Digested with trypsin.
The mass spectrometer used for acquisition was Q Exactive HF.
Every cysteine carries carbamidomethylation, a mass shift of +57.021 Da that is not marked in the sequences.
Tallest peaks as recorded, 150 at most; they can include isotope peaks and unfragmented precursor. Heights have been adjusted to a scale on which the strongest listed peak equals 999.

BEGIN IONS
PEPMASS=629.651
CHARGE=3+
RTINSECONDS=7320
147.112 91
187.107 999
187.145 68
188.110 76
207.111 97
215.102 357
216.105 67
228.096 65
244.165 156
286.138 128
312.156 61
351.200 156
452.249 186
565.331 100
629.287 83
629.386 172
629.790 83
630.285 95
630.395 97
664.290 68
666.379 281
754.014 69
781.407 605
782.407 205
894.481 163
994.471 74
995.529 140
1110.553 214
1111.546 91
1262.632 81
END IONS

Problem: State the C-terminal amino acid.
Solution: That is lysine (K).

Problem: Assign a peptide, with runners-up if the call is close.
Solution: DVASSFGLDTIDTLTGFK
Est. probability: 99%
Other contenders: nothing close

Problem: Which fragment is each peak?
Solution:
  187.107 a2
  781.407 y7
  215.102 b2
  666.379 y6
  1110.553 y10
  782.407 y7 iso1
  452.249 y4
  894.481 y8
  351.200 y3
  995.529 y9
  286.138 b3
  565.331 y5
  147.112 y1
  1111.546 y10 iso1
  188.110 a2 iso1
  664.290 b7
  216.105 b2 iso1

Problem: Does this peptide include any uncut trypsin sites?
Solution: None present.